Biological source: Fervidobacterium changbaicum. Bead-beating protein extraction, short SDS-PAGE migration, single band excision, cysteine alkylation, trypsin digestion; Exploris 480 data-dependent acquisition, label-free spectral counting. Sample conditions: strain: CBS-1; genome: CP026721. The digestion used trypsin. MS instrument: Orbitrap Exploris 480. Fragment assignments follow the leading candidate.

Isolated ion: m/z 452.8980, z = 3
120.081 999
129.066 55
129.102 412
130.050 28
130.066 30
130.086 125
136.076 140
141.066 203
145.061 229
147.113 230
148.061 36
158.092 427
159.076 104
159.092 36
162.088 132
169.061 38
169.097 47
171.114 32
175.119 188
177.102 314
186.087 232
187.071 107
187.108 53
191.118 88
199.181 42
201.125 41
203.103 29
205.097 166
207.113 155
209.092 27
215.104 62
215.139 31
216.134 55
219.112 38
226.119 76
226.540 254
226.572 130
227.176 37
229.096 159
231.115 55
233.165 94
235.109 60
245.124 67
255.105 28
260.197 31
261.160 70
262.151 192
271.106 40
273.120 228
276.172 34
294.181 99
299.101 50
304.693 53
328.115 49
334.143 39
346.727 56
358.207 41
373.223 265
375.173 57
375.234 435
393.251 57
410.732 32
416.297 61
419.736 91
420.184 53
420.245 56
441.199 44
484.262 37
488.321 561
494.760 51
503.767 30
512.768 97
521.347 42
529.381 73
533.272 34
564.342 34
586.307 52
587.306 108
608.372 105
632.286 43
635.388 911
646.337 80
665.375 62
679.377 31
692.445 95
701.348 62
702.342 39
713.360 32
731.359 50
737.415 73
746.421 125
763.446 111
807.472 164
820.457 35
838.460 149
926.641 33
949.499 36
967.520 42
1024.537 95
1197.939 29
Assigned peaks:
y1 +K	147.113
y2 +F	294.181
y3 +V	393.251
y4 +K	521.347
y5 +S	608.372
y5^2	304.693
y6 +E	737.415
y7 +T	838.460
y7^2	419.736
y8 +E	967.520
y8^2	484.262
y9 +G	1024.537
y9^2	512.768
y10^2 +F	586.307
b2 +NA	186.087
y1-H2O	129.102
y1-NH3	130.086
y2-H2O	276.172
y7-H2O	820.457
y7-H2O^2	410.732
y8-H2O	949.499
y9-H2O^2	503.767
b2-NH3	169.061
a2	158.092
internal FGE	334.143
imm. F	120.081
Best hit: NAFGETESKVFK (very high)
Theoretical neutral mass: 1355.6721 Da
Error: +0.0 ppm
Matched intensity: 32%
Cleavages seen: 10 of 11
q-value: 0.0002
Measured neutral mass: 1355.672 Da
Order not fixed by the main ion series: N1-A2